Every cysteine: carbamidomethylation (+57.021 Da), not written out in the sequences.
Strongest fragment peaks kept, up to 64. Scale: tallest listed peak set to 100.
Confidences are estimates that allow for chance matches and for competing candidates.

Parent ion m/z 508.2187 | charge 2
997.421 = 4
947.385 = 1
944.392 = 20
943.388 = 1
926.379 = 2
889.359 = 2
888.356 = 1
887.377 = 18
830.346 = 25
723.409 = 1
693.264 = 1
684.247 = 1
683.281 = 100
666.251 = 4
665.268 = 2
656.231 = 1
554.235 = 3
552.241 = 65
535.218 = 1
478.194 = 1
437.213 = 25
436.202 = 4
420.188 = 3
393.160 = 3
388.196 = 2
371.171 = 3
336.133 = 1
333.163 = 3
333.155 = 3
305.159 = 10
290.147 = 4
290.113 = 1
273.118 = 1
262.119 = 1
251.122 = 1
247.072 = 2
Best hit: AGGFMDFDR, 99%
Explained intensity: 89%
Cleavages seen: 7 of 8
Taxon: Caulobacter vibrioides
Termini: one end was not made by the enzyme
Order not shown by the fragments: D8-R9
What each peak is:
- 247.072: internal MD
- 262.119: internal GGF
- 273.118: y2-17
- 290.147: y2
- 305.159: a4
- 333.155: b4
- 393.160: internal GGFM
- 420.188: y3-17
- 437.213: y3
- 535.218: y4-17
- 552.241: y4
- 665.268: y5-18
- 666.251: y5-17
- 683.281: y5
- 830.346: y6
- 887.377: y7
- 926.379: y8-18
- 944.392: y8

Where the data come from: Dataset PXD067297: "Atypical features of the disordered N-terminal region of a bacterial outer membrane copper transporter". The biological source of the sample is Caulobacter vibrioides NA1000. Recorded for this sample: strain: NA1000; medium: PYE. The peptides result from digestion with trypsin. What were the spectra measured on? timsTOF Pro.